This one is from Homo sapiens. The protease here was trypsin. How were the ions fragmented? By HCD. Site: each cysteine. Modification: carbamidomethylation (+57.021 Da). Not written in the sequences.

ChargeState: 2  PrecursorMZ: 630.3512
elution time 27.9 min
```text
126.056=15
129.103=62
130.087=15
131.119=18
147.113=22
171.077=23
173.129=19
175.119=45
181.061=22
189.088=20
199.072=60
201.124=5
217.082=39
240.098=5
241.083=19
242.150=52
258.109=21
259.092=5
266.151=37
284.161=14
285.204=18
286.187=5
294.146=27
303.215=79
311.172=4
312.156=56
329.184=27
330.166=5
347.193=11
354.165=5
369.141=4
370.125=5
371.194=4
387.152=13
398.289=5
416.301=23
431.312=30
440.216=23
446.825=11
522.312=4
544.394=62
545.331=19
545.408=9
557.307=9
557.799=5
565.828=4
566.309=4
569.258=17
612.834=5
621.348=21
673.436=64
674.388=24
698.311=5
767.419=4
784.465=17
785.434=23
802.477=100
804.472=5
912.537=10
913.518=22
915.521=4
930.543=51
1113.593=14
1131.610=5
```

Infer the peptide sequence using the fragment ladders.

The neutral mass calculated from the precursor m/z 630.3512 and charge 2+ is 1258.688 Da.

y series, read from the C-terminus, starting from water plus a proton (19.018):
y1 147.113: +128.095 = K
y2 303.215: +156.102 = R
y3 431.312: +128.097 = K
y4 544.394: +113.082 = L/I
y5 673.436: +129.042 = E
y6 802.477: +129.041 = E
y7 930.543: +128.066 = Q
Delta mass, final y ion to intact peptide (MH+): 329.15 = unidentified residues

b ladder from the N-terminus, baseline proton = 1.007:
b2 217.082: +216.075 = a gap (could be D + T, or E + S, in either order)
b3 330.166: +113.084 = L/I
b(n) 1113.593: +783.427 = unidentified residues
The last b ion falls 128.09 short of MH+ minus water, which corresponds to K

Result: (216.075 Da)LQEELKRK, incomplete where a mass is shown. Mass does not tell L from I, so L stands for either.

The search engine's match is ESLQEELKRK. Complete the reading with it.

216.075 = ES (calculated 216.075)
Whole peptide: calculated 1258.688 Da, measured 1258.688.

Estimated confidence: confident
Identified fragments:
| m/z | ion |
|---|---|
| 802.48 | y6 |
| 303.22 | y2 |
| 673.44 | y5 |
| 544.39 | y4 |
| 129.10 | y1-H2O |
| 199.07 | b2-H2O |
| 312.16 | b3-H2O |
| 242.15 | internal-LQ |
| 930.54 | y7 |
| 217.08 | b2 |
| 431.31 | y3 |
| 329.18 | internal-SLQ |
| 440.22 | b4-H2O |
| 913.52 | y7-NH3 |
| 147.11 | y1 |
| 258.11 | internal-QE |
| 621.35 | precursor-H2O++ |
| 189.09 | a2 |
| 173.13 | internal-SL-CO |
| 241.08 | internal-EE-H2O |
| 285.20 | y2-H2O |
| 784.47 | y6-H2O |
| 569.26 | b5-H2O |
| 130.09 | y1-NH3 |
| 1113.59 | b9 |
| 387.15 | internal-QEE |
| 912.54 | y7-H2O |
| 557.31 | b9++ |
| 286.19 | y2-NH3 |
| 330.17 | b3 |
| 240.10 | internal-QE-H2O |
| 259.09 | internal-EE |
| 398.29 | internal-LKR |
| 201.12 | internal-SL |
| 371.19 | internal-LQE |
| 369.14 | internal-QEE-H2O |
| 565.83 | y9++ |
| 522.31 | y8++ |
| 311.17 | internal-SLQ-H2O |